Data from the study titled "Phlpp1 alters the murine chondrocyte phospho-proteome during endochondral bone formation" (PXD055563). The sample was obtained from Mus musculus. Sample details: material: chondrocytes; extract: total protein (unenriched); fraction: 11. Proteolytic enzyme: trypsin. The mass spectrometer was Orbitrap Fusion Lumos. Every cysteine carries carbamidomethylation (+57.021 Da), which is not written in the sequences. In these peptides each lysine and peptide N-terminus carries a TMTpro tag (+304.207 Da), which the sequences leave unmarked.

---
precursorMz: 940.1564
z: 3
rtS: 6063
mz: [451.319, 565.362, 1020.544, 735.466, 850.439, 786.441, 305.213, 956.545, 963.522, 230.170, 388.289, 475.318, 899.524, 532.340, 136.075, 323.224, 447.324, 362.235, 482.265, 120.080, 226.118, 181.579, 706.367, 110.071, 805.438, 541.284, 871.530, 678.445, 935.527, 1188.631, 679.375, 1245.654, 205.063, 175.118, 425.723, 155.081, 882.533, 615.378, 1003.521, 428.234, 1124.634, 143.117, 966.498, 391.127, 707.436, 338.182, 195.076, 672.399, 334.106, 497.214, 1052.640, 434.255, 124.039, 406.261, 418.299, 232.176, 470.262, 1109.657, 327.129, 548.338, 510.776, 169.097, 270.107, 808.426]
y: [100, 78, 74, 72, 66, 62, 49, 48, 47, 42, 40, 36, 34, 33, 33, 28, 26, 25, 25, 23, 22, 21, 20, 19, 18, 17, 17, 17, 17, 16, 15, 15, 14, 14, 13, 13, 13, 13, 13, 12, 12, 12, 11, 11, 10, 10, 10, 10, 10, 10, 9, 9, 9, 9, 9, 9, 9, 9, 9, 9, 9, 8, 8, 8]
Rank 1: GIGM[Oxidation]GNLGPAGMGM[Oxidation]EGIGFGINK - tentative; else GIGM[Oxidation]GNLGPAGM[Oxidation]GMEGIGFGINK - tentative
Protein match: Heterogeneous nuclear ribonucleoprotein M (Hnrnpm, Q9D0E1); Protein positions: 322-344; Organism: Mus musculus; Neutral mass: 2817.447 Da
Peak identities under the best match: 120.080 (imm(F)), 155.081 (int(GP)), 169.097 (int(PA)), 205.063 (int(GM[Oxidation])), 226.118 (int(GPA)), 305.213 (whole tag), 334.106 (int(GM[Oxidation]E)), 362.235 (b1), 391.127 (int(GM[Oxidation]EG)), 447.324 (a2), 451.319 (y1), 475.318 (b2), 532.340 (b3), 548.338 (y2-NH3), 565.362 (y2), 615.378 (b4-CH4SO), 672.399 (b5-CH4SO), 678.445 (y3), 679.375 (b4), 735.466 (y4), 786.441 (b6-CH4SO), 850.439 (b6), 882.533 (y5), 899.524 (b7-CH4SO), 935.527 (a7), 956.545 (b8-CH4SO), 963.522 (b7), 1003.521 (b8-NH3), 1020.544 (b8), 1052.640 (y7), 1109.657 (y8), 1124.634 (b10-CH4SO), 1188.631 (b10), 1245.654 (b11)